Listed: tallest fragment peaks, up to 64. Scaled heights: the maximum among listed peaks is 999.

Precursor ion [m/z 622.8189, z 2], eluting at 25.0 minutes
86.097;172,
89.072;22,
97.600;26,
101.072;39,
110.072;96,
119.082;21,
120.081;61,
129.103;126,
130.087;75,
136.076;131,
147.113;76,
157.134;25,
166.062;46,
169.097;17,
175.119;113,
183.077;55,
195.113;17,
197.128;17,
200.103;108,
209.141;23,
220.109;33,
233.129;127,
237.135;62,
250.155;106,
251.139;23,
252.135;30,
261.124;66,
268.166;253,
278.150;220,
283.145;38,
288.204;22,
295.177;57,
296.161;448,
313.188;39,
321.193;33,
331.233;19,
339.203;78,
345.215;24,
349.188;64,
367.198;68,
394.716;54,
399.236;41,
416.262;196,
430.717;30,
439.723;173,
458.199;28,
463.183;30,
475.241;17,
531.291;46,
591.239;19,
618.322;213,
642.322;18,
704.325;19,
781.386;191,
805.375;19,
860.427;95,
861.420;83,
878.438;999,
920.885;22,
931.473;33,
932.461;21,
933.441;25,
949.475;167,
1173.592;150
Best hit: AQ(-17.03)LAPYSDQLR
How sure: 0.50
Neutral mass: 1243.623 Da
Labelled peaks:
  86.097 immonium L/I
  101.072 immonium Q
  136.076 immonium Y
  169.097 int AP
  175.119 y1
  183.077 b2
  233.129 int PY-CO
  261.124 int PY
  268.166 a3
  278.150 b3-H2O
  288.204 y2
  296.161 b3
  339.203 a4
  349.188 b4-H2O
  367.198 b4
  399.236 y3-NH3
  416.262 y3
  430.717 y7-H2O^2+
  439.723 y7^2+
  463.183 int PYSD
  475.241 y8^2+
  531.291 y4
  591.239 int PYSDQ
  618.322 y5
  704.325 int PYSDQL
  781.386 y6
  860.427 y7-H2O
  861.420 y7-NH3
  878.438 y7
  931.473 y8-H2O
  949.475 y8
  1173.592 y10

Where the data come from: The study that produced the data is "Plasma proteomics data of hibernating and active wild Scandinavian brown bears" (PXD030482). The sample is from Ursus arctos arctos. Experimental condition: material: blood plasma (EDTA); extract: 50K MWCO filter permeate. The digest was prepared with trypsin. Tandem mass spectra were obtained on Q Exactive HF by means of HCD fragmentation.